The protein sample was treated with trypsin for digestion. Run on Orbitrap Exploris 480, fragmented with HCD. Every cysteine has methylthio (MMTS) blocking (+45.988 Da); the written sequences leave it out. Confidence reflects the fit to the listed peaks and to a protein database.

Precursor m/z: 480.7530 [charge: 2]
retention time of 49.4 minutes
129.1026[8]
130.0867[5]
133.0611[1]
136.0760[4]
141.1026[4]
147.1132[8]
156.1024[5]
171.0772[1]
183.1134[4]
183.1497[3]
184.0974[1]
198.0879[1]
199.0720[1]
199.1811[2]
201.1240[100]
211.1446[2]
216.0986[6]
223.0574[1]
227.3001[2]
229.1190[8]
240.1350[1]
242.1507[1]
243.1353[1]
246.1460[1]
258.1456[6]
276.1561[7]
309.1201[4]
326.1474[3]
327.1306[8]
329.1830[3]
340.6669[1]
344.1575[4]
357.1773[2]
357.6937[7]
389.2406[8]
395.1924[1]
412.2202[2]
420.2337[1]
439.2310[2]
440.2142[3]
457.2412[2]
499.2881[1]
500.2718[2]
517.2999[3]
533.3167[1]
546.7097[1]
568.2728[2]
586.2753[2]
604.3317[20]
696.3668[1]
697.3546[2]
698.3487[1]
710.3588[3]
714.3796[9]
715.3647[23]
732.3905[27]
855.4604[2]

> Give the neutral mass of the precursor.
959.491 Da; that is (m/z − 1.00728) times 2.

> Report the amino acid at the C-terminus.
Residue: lysine (K).

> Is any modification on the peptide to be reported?
No, none to report.

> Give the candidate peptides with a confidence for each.
  DIQSQLEK [0.99]

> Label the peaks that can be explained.
y1-H2O at 129.1026; y1-NH3 at 130.0867; y1 at 147.1132; internal QS-H2O at 198.0879; a2 at 201.1240; internal QS at 216.0986; b2 at 229.1190; internal IQ at 242.1507; internal LE at 243.1353; y2-H2O at 258.1456; y2 at 276.1561; internal QSQ-H2O at 326.1474; a3 at 329.1830; internal QSQ at 344.1575; b3 at 357.1773; y6-H2O(2+) at 357.6937; y3 at 389.2406; internal IQSQ at 457.2412; y4-H2O at 499.2881; y4-NH3 at 500.2718; y4 at 517.2999; y5 at 604.3317; y6-H2O at 714.3796; y6-NH3 at 715.3647; y6 at 732.3905